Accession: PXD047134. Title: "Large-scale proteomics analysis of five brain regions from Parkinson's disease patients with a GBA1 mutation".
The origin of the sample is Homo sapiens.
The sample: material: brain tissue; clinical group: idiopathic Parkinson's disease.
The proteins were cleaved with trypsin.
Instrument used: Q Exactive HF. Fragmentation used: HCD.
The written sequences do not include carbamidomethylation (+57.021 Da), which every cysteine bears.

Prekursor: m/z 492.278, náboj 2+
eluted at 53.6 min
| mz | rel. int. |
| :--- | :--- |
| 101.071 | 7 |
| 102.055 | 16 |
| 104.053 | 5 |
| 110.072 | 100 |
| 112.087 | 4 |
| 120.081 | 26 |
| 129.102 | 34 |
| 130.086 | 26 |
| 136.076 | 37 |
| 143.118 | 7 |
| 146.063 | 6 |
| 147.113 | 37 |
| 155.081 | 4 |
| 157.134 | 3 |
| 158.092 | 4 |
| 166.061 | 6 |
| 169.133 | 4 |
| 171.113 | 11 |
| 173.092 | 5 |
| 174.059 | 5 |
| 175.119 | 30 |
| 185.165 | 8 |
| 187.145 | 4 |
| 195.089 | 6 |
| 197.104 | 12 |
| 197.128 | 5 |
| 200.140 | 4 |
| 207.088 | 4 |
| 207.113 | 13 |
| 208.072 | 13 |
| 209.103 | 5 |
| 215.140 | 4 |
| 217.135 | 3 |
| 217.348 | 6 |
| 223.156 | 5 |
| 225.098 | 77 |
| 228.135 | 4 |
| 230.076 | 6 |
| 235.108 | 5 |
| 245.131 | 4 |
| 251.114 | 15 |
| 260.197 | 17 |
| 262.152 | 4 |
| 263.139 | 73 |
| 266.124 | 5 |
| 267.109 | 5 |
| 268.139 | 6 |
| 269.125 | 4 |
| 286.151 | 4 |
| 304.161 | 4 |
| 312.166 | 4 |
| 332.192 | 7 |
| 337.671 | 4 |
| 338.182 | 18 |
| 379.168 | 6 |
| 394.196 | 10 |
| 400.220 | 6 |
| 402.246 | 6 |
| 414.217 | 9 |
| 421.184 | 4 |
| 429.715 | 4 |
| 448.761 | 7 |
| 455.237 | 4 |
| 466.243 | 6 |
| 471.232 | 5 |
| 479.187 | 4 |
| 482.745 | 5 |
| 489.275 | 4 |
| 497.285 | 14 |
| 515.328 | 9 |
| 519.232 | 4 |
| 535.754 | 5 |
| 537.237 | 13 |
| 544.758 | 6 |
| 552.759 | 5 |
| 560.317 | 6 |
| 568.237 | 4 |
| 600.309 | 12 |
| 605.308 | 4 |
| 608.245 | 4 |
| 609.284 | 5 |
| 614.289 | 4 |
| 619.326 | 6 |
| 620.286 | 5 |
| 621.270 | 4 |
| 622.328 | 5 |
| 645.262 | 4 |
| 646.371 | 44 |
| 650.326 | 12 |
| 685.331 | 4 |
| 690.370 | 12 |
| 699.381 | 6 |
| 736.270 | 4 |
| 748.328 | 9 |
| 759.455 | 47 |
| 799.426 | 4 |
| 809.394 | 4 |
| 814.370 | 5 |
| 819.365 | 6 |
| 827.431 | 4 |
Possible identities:
1) SHIMLVQR 99%
Mods: none | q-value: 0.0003 | Protein: N-terminal EF-hand calcium-binding protein 1 (NECAB1, Q8N987) | Position in protein: 249-256 | Neutral mass: 982.541 Da
Peak assignments: immonium H = 110.072; b2 = 225.098; y6 = 759.455; y5 = 646.371; y1 = 175.119; b3 = 338.182; a2 = 197.104; y4 = 515.328; y7^2 = 448.761; immonium Q = 101.071; y3 = 402.246; immonium M = 104.053; y1-NH3 = 158.092; y2-NH3 = 286.151; b2-H2O = 207.088; immonium R-NH3 = 112.087